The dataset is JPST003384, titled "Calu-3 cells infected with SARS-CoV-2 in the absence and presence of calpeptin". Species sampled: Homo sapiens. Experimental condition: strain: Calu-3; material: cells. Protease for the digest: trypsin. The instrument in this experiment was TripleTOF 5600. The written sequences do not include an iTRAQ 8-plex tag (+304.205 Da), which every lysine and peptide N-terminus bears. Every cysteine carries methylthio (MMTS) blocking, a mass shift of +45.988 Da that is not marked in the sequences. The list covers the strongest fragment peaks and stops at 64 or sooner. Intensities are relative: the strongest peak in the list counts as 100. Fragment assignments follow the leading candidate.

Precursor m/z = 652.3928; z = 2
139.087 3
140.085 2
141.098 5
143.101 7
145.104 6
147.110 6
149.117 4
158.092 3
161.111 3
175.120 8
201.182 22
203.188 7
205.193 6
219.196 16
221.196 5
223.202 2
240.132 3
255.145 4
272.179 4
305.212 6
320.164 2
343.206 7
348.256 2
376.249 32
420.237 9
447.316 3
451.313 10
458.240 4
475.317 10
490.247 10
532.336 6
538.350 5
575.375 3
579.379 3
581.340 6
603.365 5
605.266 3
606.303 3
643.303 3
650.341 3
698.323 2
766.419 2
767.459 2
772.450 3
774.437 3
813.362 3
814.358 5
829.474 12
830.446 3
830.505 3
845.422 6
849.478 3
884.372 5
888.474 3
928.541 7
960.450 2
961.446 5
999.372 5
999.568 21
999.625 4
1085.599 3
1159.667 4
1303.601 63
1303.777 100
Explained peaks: 451.313 (y(1)), 538.350 (y(2)), 772.450 (y(4)), 829.474 (y(5)), 928.541 (y(6)), 376.249 (b(1)), 475.317 (b(2)), 532.336 (b(3)), 603.365 (b(4)), 348.256 (a(1)), 447.316 (a(2)), 1303.777 (precursor), 305.212 (tag ion)
Sequence: AVGAYSK
P(correct): 99%
Theoretical neutral mass: 1302.7757 Da | Error: -3.6 ppm | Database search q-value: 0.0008 | From protein: Protease 1 (P15636) | Residues: 229-235 | Taxon: Achromobacter lyticus | Measured neutral mass: 1302.771 Da